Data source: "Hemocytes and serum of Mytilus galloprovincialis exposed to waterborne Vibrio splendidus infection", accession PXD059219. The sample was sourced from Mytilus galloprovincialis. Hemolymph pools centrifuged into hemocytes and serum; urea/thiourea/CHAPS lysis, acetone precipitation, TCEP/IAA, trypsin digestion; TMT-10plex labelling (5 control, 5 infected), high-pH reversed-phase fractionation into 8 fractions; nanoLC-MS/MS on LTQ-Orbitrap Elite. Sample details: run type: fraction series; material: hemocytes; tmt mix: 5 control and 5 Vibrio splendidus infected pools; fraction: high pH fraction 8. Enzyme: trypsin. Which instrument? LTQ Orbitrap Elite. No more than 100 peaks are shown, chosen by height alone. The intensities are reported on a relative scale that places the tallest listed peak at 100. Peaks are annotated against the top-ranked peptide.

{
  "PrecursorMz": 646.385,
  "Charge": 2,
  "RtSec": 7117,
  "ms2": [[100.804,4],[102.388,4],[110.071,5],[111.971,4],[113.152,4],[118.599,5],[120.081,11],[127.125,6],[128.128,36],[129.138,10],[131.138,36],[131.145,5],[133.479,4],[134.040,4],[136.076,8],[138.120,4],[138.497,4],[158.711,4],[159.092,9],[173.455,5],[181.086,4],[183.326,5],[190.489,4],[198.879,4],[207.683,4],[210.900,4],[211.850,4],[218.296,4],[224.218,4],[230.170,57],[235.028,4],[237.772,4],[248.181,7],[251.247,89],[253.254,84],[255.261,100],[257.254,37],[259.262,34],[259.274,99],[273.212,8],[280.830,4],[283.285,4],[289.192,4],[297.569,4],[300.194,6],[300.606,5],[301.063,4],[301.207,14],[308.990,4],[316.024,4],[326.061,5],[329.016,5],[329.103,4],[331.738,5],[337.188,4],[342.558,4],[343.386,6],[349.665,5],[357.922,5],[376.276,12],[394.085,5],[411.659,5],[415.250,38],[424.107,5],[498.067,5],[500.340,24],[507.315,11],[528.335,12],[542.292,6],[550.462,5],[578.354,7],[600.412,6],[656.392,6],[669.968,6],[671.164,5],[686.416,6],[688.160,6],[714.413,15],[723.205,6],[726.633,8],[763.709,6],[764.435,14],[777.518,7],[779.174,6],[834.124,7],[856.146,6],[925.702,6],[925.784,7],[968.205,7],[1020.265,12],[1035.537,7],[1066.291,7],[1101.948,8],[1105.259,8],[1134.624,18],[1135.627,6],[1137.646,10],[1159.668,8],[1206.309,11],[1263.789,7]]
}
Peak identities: 376.276: y1 +K[TMT6plex], 507.315: y2 +M, 578.354: y3 +A, 764.435: y4 +W, 301.207: b1 +[TMT6plex]-A, 415.250: b2 +N, 528.335: b3 +I, 714.413: b4 +W, 273.212: a1, 500.340: a3, 686.416: a4, 159.092: imm. W, 230.170: cleaved tag, 127.125: tag reporter, 128.128: tag reporter, 129.138: tag reporter, 131.138: tag reporter, 131.145: tag reporter
Plausible peptides:
1) [TMT6plex]-ANIWAMK[TMT6plex]: 98%
Molecular formula: C54[13C]8H100N12[15N]2O13S | Backbone bonds with an ion: 6 of 6 | Protein match: S-methyl-5'-thioadenosine phosphorylase (MGAL_10B008149, A0A8B6EJH7)